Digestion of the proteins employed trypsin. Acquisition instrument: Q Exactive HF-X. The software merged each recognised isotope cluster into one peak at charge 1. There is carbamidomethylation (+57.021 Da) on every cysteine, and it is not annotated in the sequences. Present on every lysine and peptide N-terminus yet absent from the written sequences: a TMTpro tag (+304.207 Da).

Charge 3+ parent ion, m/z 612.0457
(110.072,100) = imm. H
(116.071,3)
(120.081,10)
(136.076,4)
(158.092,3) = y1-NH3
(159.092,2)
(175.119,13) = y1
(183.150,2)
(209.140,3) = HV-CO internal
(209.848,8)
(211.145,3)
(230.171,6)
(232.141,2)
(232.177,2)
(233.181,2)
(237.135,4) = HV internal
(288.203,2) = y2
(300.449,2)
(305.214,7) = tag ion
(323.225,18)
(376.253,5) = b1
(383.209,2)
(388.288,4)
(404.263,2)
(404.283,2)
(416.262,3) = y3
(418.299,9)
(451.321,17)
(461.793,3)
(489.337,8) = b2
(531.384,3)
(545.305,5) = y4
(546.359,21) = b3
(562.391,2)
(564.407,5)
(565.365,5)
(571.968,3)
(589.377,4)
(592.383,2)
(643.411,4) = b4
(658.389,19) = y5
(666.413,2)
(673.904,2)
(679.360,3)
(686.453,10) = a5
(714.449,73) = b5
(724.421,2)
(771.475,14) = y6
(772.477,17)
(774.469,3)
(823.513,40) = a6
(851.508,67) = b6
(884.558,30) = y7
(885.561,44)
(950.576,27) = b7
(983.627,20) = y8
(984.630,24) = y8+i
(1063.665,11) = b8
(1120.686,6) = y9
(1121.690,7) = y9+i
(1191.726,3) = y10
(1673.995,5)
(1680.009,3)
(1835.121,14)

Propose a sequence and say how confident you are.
{"ALGPAHVLLLEQLR": 0.99}